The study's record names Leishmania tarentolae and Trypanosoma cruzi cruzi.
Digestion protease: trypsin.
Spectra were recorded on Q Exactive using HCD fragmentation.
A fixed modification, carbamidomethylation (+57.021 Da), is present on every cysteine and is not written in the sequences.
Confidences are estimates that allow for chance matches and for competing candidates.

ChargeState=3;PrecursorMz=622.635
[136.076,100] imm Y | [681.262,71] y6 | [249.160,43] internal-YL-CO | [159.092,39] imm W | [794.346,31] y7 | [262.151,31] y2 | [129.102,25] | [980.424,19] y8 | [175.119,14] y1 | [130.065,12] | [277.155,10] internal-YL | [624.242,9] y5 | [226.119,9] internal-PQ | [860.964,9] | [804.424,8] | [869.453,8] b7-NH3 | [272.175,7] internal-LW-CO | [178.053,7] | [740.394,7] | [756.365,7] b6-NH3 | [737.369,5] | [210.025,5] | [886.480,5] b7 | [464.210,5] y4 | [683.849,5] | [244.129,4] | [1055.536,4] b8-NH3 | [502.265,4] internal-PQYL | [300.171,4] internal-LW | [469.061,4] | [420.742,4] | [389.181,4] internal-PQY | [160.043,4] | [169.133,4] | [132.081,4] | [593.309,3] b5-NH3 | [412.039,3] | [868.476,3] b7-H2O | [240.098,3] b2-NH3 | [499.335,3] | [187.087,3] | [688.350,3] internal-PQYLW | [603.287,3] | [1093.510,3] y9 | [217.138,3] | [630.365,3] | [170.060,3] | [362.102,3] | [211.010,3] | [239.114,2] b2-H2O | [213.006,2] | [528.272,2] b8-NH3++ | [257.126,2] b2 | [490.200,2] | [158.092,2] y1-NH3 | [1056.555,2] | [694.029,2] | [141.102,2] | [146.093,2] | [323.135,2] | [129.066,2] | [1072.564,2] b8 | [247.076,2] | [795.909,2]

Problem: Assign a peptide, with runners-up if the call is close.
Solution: QQKPQYLWIGCSDSR
Posterior probability: 99%

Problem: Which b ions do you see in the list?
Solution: b2, b7 and b8.

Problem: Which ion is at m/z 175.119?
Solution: The m/z 175.119 peak is y1, meaning the last residue (R), charge 1+.

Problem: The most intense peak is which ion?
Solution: m/z 136.076 is due to imm Y, that is, the immonium ion of tyrosine.